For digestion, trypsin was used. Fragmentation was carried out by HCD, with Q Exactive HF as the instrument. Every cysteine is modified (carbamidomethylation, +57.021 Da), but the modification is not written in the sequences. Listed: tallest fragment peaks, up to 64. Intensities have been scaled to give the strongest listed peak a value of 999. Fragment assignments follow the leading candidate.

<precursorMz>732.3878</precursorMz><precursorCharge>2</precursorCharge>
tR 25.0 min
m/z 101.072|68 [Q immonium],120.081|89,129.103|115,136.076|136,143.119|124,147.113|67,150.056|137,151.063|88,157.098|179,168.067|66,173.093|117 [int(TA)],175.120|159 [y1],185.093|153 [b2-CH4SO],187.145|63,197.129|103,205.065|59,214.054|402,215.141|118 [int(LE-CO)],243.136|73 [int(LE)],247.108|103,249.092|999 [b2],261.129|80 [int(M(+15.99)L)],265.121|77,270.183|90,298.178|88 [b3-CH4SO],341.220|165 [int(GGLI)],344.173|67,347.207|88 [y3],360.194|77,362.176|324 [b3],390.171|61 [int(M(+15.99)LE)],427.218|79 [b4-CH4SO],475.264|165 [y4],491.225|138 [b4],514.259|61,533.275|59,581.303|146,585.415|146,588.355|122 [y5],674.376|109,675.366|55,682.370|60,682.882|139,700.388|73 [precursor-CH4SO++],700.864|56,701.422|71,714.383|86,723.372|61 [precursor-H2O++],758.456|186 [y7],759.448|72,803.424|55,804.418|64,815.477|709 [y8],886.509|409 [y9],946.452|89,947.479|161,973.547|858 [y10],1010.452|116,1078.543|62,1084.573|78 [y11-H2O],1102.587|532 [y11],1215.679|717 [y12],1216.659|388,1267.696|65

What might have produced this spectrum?
- TM(+15.99)LESAGGLIQTAR	0.99

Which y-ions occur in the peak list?
y1, y3, y4, y5, y7, y8, y9, y10, y11 and y12.

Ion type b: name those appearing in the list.
b2, b3 and b4.

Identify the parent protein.
Talin-1 (TLN1, Q9Y490), residues 1605 to 1618.

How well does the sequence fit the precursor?
The error is +11.0 ppm relative to the theoretical m/z of 732.3798.